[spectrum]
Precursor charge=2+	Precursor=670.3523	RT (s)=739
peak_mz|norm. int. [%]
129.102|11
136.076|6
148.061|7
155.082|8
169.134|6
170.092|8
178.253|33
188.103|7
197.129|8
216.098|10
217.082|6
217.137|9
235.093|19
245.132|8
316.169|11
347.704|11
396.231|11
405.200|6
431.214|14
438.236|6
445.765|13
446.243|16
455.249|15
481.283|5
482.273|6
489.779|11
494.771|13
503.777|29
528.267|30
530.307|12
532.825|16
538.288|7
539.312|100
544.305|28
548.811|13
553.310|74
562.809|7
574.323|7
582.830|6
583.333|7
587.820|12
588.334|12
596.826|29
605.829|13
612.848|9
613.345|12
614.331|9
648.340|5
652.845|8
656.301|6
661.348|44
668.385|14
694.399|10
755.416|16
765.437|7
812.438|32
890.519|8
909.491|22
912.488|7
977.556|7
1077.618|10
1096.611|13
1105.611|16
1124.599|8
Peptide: GGTPRKASGPPVSE (prob. 99%)
Mods: none
Error: +0.6 ppm
Intensity explained: 53%
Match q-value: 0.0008
Source protein: Histone H1.2 (H1-2, P16403)
Residues: 29-42
Observed mass: 1338.690 Da
Peptide ends: one end was not made by the enzyme
Order not shown by the fragments: G1-T3, P4-A7
Ion assignments: b_12^2 (553.310), precursor-18^2 (661.348), b_9 (812.438), y_5 (528.267), b_13^2 (596.826), b_11^2 (503.777), b_12-18^2 (544.305), b_10 (909.491), y_2 (235.093), b_8 (755.416), b_12 (1105.611), b_10-18^2 (446.243), b_10^2 (455.249), b_7 (668.385), y_4 (431.214), b_11-18^2 (494.771), b_13-18^2 (587.820), a_12 (1077.618), b_3 (216.098), y_11 (1124.599), PV internal (197.129), GP internal (155.082), y_11^2 (562.809), y_1 (148.061), a_3 (188.103), PV-28 internal (169.134), y_2-18 (217.082)

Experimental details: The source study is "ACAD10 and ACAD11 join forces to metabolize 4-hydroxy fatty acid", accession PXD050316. Organism: Homo sapiens. Sample conditions: material: cell lysate affinity pull-down; extract: anti-HA pull-down. The enzyme used for digestion was Glu-C. Data were collected with HCD fragmentation on Orbitrap Fusion Lumos.